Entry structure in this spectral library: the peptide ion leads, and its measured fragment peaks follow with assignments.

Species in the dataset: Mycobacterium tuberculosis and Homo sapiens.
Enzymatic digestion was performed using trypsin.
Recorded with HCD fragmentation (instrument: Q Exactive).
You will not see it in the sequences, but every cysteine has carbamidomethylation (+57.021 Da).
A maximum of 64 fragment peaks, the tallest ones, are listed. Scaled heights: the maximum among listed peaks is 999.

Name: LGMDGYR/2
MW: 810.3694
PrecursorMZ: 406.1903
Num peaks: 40
104.053 306 imm M
113.071 72
116.070 40
120.080 280
129.102 41
135.082 28
136.075 481 imm Y
143.117 115 a2
158.091 229 y1-NH3
161.074 35
165.101 42
171.112 122 b2
175.119 348 y1
180.079 28
193.097 73 GY-CO internal
195.183 32
212.587 25
221.092 32 GY internal
282.056 47
294.183 34
304.094 45 GMD internal
310.354 28
321.151 35 y2-NH3
324.976 39
340.562 30
378.173 59 y3-NH3
395.201 999 y3
458.862 27
493.199 43 y4-NH3
495.659 38
496.183 36
510.230 313 y4
510.830 35
510.999 34
511.226 51
536.280 107
553.030 36
641.267 209 y5
698.290 786 y6
740.288 42
Est. probability: 0.99